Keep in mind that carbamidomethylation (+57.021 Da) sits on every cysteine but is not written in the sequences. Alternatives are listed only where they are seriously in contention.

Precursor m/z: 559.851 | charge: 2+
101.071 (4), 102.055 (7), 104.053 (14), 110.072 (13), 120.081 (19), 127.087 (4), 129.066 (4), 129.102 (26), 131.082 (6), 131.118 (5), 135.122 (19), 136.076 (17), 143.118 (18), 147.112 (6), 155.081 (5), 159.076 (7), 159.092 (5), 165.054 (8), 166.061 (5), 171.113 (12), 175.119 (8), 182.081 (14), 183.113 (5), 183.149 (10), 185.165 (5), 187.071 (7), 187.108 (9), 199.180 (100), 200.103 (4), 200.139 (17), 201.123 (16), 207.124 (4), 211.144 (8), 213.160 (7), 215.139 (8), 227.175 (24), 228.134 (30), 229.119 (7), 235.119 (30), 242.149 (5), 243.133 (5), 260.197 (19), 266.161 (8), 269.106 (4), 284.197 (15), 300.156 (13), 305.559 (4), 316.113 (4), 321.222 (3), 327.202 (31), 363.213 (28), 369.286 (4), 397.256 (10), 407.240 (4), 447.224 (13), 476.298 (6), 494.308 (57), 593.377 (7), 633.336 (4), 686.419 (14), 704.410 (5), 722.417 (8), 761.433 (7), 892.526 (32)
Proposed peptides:
1. LIGIEVPHKL [0.99]
Modifications: none
Formula: C53H91N13O13
Calculated monoisotopic mass: 1117.6859 Da
Explained intensity: 42%
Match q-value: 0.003
Precursor neutral mass: 1117.687 Da
Order taken from the database: K9-L10
Annotated peaks:
101.071 4 ?
102.055 7 imm E
104.053 14 ?
110.072 13 imm H
120.081 19 ?
127.087 4 ?
129.066 4 ?
129.102 26 ?
131.082 6 ?
131.118 5 ?
135.122 19 ?
136.076 17 ?
143.118 18 ?
147.112 6 ?
155.081 5 ?
159.076 7 ?
159.092 5 ?
165.054 8 ?
166.061 5 ?
171.113 12 ?
175.119 8 ?
182.081 14 ?
183.113 5 ?
183.149 10 ?
185.165 5 ?
187.071 7 ?
187.108 9 ?
199.180 100 a_2
200.103 4 ?
200.139 17 ?
201.123 16 ?
207.124 4 ?
211.144 8 ?
213.160 7 ?
215.139 8 ?
227.175 24 b_2
228.134 30 ?
229.119 7 ?
235.119 30 ?
242.149 5 ?
243.133 5 ?
260.197 19 y_2
266.161 8 ?
269.106 4 ?
284.197 15 b_3
300.156 13 internal GIE
305.559 4 ?
316.113 4 ?
321.222 3 ?
327.202 31 ?
363.213 28 internal PHK
369.286 4 ?
397.256 10 y_3
407.240 4 ?
447.224 13 ?
476.298 6 y_4-H2O
494.308 57 y_4
593.377 7 y_5
633.336 4 ?
686.419 14 ?
704.410 5 y_6-H2O
722.417 8 y_6
761.433 7 ?
892.526 32 y_8

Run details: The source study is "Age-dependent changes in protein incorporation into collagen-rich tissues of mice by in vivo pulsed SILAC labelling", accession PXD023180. Source organism: Mus musculus. The sample: treatment: pulsed SILAC heavy lysine diet. Digested with trypsin. Dissociation method: HCD.